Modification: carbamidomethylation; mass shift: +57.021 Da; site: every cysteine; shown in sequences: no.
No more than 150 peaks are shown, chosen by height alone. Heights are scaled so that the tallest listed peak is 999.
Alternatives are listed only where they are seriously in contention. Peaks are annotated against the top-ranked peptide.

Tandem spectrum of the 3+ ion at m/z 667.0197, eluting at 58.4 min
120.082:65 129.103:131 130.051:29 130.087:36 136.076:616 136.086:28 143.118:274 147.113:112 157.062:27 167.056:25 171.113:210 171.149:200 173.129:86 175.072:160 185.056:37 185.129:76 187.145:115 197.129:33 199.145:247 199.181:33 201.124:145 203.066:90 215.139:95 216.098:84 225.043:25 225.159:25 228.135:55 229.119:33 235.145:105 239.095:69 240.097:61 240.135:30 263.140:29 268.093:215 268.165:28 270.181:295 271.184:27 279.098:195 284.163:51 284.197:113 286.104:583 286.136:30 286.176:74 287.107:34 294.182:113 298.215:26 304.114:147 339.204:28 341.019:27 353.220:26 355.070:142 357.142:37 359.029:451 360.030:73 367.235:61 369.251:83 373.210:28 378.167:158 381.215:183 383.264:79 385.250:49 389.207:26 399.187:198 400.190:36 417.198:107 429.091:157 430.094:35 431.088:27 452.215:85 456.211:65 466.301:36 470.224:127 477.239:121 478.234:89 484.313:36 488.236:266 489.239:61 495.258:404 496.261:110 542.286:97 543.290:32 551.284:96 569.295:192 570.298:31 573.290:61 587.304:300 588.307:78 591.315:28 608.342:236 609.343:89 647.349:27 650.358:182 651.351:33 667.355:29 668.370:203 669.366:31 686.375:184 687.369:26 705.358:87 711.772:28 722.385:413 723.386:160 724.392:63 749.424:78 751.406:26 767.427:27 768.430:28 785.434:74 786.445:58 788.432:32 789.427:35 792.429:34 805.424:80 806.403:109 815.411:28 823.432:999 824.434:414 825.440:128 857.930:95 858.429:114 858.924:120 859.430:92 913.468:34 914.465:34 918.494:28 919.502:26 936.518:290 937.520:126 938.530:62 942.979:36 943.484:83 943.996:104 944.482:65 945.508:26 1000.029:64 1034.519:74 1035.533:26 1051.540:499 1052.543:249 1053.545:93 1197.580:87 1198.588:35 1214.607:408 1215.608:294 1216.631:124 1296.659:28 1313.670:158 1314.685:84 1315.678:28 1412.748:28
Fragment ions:
y1 147.113
y2 294.182
y3 381.215
y4 495.258
y5 608.342
y6 722.385
y7 823.432
y8 936.518
y9 1051.540
y10 1214.607
y11 1313.670
y12 1412.748
b2 203.066
b3 304.114
b4 417.198
b5 488.236
b6 587.304
b7 686.375
b8 785.434
y1-H2O 129.103
y1-NH3 130.087
y4-NH3 478.234
y5-NH3 591.315
y6-NH3 705.358
y7-H2O 805.424
y7-NH3 806.403
y9-NH3 1034.519
y10-NH3 1197.580
y11-NH3 1296.659
b2-H2O 185.056
b3-H2O 286.104
b4-H2O 399.187
b5-H2O 470.224
b6-H2O 569.295
b8-H2O 767.427
a2 175.072
a4 389.207
precursor++ 1000.029
int(AV-CO) 143.118
int(AV) 171.113
int(VV-CO) 171.149
int(IA) 185.129
int(TI-CO) 187.145
int(TI-H2O) 197.129
int(VV) 199.145
int(DI-CO) 201.124
int(TI) 215.139
int(TN) 216.098
int(NI) 228.135
int(DI) 229.119
int(VY-CO) 235.145
int(VY) 263.140
int(TIA-H2O) 268.165
int(AVV) 270.181
int(YD) 279.098
int(IAV) 284.197
int(TIA) 286.176
int(VVV) 298.215
int(AVVV) 369.251
int(STIA) 373.210
int(VYD) 378.167
int(IAVV) 383.264
int(VVYD) 477.239
F immonium 120.082
Y immonium 136.076
int(AVV) iso1 271.184
b3-H2O iso1 287.107
b4-H2O iso1 400.190
b5 iso1 489.239
y4 iso1 496.261
b6-H2O iso1 570.298
b6 iso1 588.307
y5 iso1 609.343
y6 iso1 723.386
y6 iso2 724.392
y7 iso1 824.434
y7 iso2 825.440
y8 iso1 937.520
y8 iso2 938.530
y9 iso1 1052.543
y9 iso2 1053.545
y10-NH3 iso1 1198.588
y10 iso1 1215.608
Top hit: DSTIAVVVYDITNINSFK
ID confidence: 99%
PTMs: none | Precursor error: +3.1 ppm | Explained intensity: 75% | Bonds covered: 16 of 17 | Protein's organism: Homo sapiens | Residues the ladder does not order: D1-S2

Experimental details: Organism(s): Homo sapiens. Digestion of the proteins employed trypsin. Which fragmentation method? HCD.